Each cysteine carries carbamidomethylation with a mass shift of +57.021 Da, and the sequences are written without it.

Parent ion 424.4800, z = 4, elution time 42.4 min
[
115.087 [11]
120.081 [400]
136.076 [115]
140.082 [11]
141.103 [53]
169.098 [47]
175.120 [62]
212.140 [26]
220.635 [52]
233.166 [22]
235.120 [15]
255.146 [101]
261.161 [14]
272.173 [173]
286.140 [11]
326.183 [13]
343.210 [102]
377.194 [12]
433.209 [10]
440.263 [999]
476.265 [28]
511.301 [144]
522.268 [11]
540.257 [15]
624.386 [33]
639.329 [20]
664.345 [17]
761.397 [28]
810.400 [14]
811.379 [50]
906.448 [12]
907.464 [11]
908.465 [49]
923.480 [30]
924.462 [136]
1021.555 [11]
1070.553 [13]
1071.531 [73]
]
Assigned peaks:
y1 175.120
y2 272.173
y3 343.210
y4 440.263
y4^2 220.635
y5 511.301
y6 624.386
b5 540.257
b6 639.329
b8 811.379
b9 924.462
b10 1071.531
y2-NH3 255.146
y3-NH3 326.183
b9-H2O 906.448
int AP-CO 141.103
int AP 169.098
int LF-CO 233.166
int PH 235.120
int LF 261.161
int AVN(+0.98) 286.140
int PHAA 377.194
int N(+0.98)GLF 433.209
int PHAAV 476.265
immonium F 120.081
immonium Y 136.076
Best hit: YPHAAVN(+0.98)GLFLAPAPR
Estimated confidence: almost certain, 99%
Alternatives: none close
Modifications: deamidation on N7; Theoretical neutral mass: 1693.8940 Da; Precursor error: -1.8 ppm; Matched intensity: 92%; Species: Homo sapiens; Precursor neutral mass: 1693.891 Da; Order not shown by the fragments: Y1-A5, N7-G8

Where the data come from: Source organism: Homo sapiens. The digest was prepared with trypsin. The spectra were recorded with HCD fragmentation.